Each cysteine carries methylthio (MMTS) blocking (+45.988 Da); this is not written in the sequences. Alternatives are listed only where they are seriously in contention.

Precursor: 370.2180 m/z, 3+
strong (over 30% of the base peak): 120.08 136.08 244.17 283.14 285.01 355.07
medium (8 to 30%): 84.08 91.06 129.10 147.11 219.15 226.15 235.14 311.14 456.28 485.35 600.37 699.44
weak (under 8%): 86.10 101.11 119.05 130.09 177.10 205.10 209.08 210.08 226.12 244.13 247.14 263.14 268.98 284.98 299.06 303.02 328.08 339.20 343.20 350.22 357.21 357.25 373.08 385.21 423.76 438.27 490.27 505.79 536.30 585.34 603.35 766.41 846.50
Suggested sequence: VYFVDKLPK (confidence 99%)
Formula: C55H85N11O13
Theoretical neutral mass: 1107.6328 Da
Precursor error: -0.6 ppm
Intensity explained: 73%
Observed mass: 1107.632 Da
What each peak is: y1 at 147.11; y2 at 244.17; y3 at 357.25; y4 at 485.35; y5 at 600.37; y6 at 699.44; y6++ at 350.22; y7 at 846.50; y7++ at 423.76; b2 at 263.14; y1-H2O at 129.10; y1-NH3 at 130.09; y2-H2O at 226.15; a2 at 235.14; int. FV-CO at 219.15; int. DK at 244.13; int. FV at 247.14; int. YF-CO at 283.14; int. YF at 311.14; int. VDK at 343.20; int. DKL at 357.21; int. VDKL at 456.28; int. FVDK at 490.27; K-NH3 immonium at 84.08; L/I immonium at 86.10; K immonium at 101.11; F immonium at 120.08; Y immonium at 136.08

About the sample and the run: This one is from Saccharomyces cerevisiae. Sample details: material: whole cell lysate, affinity pulldown eluate; medium: YPD; time: mid-exponential phase. Proteins were proteolysed with trypsin. Data were collected on Q Exactive.